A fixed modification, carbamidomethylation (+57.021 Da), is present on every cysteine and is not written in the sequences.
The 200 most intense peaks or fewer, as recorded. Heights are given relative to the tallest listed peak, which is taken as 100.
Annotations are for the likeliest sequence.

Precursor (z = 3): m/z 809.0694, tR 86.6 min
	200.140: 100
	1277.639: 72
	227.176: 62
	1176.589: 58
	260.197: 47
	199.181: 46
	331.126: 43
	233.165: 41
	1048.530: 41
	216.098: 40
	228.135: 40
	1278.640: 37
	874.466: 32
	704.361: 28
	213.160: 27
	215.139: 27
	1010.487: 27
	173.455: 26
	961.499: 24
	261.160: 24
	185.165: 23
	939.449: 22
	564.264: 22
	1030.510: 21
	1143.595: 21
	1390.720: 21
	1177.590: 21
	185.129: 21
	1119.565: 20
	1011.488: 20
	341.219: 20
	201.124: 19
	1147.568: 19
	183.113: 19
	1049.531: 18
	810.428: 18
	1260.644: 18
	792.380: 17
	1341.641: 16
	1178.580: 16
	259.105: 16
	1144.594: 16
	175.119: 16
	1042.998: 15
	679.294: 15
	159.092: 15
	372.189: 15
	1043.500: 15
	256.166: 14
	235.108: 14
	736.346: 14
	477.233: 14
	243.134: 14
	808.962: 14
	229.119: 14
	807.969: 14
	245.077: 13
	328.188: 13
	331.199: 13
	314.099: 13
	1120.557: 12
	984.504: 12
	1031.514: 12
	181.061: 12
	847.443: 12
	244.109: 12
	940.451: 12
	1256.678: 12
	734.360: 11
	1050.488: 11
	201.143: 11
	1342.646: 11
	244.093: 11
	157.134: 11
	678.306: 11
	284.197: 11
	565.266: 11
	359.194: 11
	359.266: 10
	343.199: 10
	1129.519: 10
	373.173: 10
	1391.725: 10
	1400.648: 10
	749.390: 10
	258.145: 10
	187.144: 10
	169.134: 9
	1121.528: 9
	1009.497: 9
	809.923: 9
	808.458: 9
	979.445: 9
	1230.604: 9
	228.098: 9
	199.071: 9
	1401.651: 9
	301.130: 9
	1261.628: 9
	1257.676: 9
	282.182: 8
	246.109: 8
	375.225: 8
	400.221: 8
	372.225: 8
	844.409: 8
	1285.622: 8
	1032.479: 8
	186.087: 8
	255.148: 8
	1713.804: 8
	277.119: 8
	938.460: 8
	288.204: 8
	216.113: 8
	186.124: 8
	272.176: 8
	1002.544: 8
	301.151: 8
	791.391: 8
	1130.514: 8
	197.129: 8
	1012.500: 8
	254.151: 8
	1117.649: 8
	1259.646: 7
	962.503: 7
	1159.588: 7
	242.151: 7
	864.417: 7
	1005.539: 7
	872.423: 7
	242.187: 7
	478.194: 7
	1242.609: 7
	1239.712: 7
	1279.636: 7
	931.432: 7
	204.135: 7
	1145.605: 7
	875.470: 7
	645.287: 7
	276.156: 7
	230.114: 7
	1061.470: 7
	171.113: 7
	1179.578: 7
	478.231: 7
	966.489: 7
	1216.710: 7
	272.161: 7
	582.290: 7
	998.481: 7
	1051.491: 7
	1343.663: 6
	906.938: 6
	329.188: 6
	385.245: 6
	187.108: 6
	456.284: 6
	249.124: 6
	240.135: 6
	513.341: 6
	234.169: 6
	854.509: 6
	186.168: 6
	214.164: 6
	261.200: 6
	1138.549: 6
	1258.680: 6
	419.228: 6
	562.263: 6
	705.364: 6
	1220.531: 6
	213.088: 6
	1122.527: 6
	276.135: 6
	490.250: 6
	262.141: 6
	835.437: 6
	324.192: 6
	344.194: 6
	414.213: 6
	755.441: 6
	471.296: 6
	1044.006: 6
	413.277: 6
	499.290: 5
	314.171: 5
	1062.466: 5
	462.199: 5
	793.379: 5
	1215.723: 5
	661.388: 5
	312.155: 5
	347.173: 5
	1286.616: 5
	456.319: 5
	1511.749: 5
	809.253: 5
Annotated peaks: [(260.20, "y2"), (375.23, "y3"), (490.25, "y4"), (749.39, "y6"), (864.42, "y7"), (979.45, "y8"), (1050.49, "y9"), (1341.64, "y11"), (1511.75, "y13"), (1713.80, "y15"), (1043.00, "y19++"), (228.14, "b2"), (341.22, "b3"), (242.19, "y2-H2O"), (1032.48, "y9-H2O"), (1147.57, "y21-NH3++"), (324.19, "b3-NH3"), (582.29, "b6-NH3"), (1230.60, "b12-NH3"), (200.14, "a2"), (201.14, "a2 M+1"), (261.20, "y2 M+1"), (1043.50, "y19++ M+1"), (1044.01, "y19++ M+2"), (1051.49, "y9 M+1"), (1342.65, "y11 M+1")]
Potential peptides:
- NLISGNISDAVYKADDKMDDIK, good
PTMs: none
Molecular formula: C103H169N27O38S
Precursor error: +0.9 ppm
Cleavages seen: 12 of 21
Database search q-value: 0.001
Organism: Fusobacterium nucleatum
Residues the ladder does not order: N1-L2, S4-I7, S8-D9, A10-V11, Y12-K13, K17-M18, I21-K22
Probable co-eluting peptide: TSGIIYHITEDIEK, charge 2, m/z 809.92; its peaks: b3 246.11, y2 276.16, b4 359.19, y6 734.36, y7 847.44, y8 984.50, y10 1260.64

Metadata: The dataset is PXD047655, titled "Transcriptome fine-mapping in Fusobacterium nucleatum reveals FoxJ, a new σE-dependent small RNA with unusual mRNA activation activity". The biological source of the sample is Fusobacterium nucleatum subsp. nucleatum ATCC 23726. Sample conditions: strain: ATCC 23726; material: cells; genome: NZ_CP028109.1. Enzymatic digestion was performed using trypsin. Fragment spectra were generated by HCD and measured on Orbitrap Fusion.